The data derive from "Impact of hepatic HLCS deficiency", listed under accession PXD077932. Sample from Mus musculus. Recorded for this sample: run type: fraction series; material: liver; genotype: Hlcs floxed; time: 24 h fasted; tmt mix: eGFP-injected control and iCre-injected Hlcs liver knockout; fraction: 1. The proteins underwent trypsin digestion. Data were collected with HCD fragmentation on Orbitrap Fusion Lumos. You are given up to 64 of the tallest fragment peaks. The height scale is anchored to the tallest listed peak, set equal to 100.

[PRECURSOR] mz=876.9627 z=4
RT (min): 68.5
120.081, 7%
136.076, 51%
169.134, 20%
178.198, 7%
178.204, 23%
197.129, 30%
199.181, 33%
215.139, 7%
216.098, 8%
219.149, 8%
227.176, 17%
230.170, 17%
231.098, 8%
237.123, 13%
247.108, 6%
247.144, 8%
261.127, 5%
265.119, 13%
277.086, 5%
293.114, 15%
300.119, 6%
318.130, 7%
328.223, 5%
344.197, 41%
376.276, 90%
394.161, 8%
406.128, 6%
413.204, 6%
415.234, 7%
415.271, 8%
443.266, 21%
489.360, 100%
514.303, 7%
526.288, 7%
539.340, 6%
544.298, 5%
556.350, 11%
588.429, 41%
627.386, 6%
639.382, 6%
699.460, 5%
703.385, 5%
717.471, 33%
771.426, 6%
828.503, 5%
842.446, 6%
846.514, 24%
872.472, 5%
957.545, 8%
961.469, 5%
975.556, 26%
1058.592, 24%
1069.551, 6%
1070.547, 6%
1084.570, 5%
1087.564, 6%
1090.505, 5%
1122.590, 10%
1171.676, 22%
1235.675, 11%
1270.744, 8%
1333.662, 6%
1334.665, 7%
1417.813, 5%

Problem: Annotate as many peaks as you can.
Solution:
120.08 → immonium F
136.08 → immonium Y
169.13 → int PV-CO
197.13 → int PV
199.18 → a2
215.14 → int IT
216.10 → int NT
219.15 → int VF-CO
227.18 → b2
230.17 → tag ion
231.10 → int TE
237.12 → int YT-CO
247.11 → int YT-H2O
247.14 → int VF
261.13 → int LM[Oxidation]
265.12 → int YT
277.09 → int M[Oxidation]E
293.11 → int YE
300.12 → int TES-H2O
318.13 → int TES
328.22 → b3
344.20 → int PVF
376.28 → y1
394.16 → int TYE
406.13 → int M[Oxidation]EE
415.23 → int APVF
443.27 → int PVFV
489.36 → y2
526.29 → b5-H2O
544.30 → b5
556.35 → int PVFVL
588.43 → y3
699.46 → y4-H2O
703.39 → int PVFVLM[Oxidation]
717.47 → y4
771.43 → b7
828.50 → y5-H2O
846.51 → y5
872.47 → b8
957.55 → y6-H2O
975.56 → y6
1058.59 → y7-CH4SO
1069.55 → b10-H2O
1070.55 → b10-NH3
1087.56 → b10
1122.59 → y7
1171.68 → y8-CH4SO
1235.68 → y8
1270.74 → y9-CH4SO
1333.66 → b12-H2O
1334.67 → b12-H2O isotope
1417.81 → y10-CH4SO

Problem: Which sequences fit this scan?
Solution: IITESLNTSQYTYEIAPVFVLM[Oxidation]EEEVLK[TMT6plex] [99%]

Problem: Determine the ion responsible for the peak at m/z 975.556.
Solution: That peak, m/z 975.556, is y6: the last 6 residues (EEEVLK), charge 1+.

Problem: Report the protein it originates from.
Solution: Cysteine sulfinic acid decarboxylase (Csad, Q9DBE0), residues 106 to 133.